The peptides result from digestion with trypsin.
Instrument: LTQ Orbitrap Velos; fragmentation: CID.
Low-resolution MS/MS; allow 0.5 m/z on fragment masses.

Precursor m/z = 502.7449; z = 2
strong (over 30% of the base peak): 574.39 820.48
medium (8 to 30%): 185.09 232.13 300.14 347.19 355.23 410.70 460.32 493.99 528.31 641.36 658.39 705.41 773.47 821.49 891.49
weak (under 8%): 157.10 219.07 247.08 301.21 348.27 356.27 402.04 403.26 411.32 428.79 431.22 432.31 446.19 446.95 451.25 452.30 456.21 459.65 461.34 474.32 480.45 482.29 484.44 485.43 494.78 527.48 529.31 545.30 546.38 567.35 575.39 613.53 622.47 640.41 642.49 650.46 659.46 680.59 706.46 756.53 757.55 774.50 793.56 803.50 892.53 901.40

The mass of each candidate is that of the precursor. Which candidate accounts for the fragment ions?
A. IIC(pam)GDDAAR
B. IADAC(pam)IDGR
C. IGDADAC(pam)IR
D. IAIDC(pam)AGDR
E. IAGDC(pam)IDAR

Answer: B, IADAC(pam)IDGR. Counting the matched b and y ions gives 3 for A, 13 for B, 2 for C, 7 for D and 6 for E.

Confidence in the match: 98%
Peak assignments: 232.13 (y2+), 347.19 (y3+), 460.32 (y4+), 705.41 (y6+), 820.48 (y7+), 410.70 (y7++), 891.49 (y8+), 446.19 (y8++), 185.09 (b2+), 300.14 (b3+), 545.30 (b5+), 658.39 (b6+), 773.47 (b7+), 803.50 (y7-NH3+), 528.31 (b5-NH3+), 641.36 (b6-NH3+), 493.99 (precursor-H2O++), 461.34 (y4+ isotope), 529.31 (b5-NH3+ isotope), 546.38 (b5+ isotope), 642.49 (b6-NH3+ isotope), 659.46 (b6+ isotope), 706.46 (y6+ isotope), 774.50 (b7+ isotope), 821.49 (y7+ isotope), 892.53 (y8+ isotope)